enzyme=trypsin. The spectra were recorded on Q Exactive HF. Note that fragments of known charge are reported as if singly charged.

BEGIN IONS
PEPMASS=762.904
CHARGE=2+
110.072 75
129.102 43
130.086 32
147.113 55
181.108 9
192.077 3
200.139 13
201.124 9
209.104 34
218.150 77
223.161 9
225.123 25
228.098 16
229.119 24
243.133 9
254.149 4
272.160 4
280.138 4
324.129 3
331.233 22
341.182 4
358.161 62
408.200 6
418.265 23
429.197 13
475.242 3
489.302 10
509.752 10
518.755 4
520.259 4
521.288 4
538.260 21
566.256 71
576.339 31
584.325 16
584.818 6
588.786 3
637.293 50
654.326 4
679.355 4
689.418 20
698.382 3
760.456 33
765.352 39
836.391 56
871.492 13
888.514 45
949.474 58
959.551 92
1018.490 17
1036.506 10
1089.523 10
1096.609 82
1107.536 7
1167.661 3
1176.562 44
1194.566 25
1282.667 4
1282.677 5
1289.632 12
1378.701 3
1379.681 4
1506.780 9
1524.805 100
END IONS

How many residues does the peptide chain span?
Its length is 15 residues.

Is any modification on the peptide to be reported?
Yes, it is modified: acetylation on the N-terminus.

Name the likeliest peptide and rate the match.
[+42.0106]-SLDAHAQALSASLAK
Match confidence: 0.99

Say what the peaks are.
- H immonium, 110.072
- y1-H2O, 129.102
- y1-NH3, 130.086
- y1, 147.113
- internal AH-CO, 181.108
- y2-H2O, 200.139
- y2-NH3, 201.124
- internal AH, 209.104
- y2, 218.150
- b2-H2O, 225.123
- internal LD, 229.119
- b2, 243.133
- internal ALS-H2O, 254.149
- internal ALS, 272.160
- internal AHA, 280.138
- internal DAH, 324.129
- y3, 331.233
- b3, 358.161
- internal AHAQ, 408.200
- y4, 418.265
- b4, 429.197
- b9++, 475.242
- y5, 489.302
- b10-H2O++, 509.752
- b10++, 518.755
- a5, 538.260
- b5, 566.256
- y6, 576.339
- y12++, 584.325
- b12-H2O++, 588.786
- b6, 637.293
- b13++, 654.326
- y7, 689.418
- y14++, 698.382
- y8, 760.456
- b7, 765.352
- b8, 836.391
- y9-NH3, 871.492
- y9, 888.514
- b9, 949.474
- y10, 959.551
- b10-H2O, 1018.490
- b10, 1036.506
- b11-H2O, 1089.523
- y11, 1096.609
- b11, 1107.536
- b12-H2O, 1176.562
- b12, 1194.566
- y13, 1282.677
- b14, 1378.701
- p, 1524.805

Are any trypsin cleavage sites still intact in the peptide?
There are none.

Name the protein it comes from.
Phosphatidylethanolamine-binding protein (BJF96_g6221, A0A2J8FCZ7), residues 2 to 16.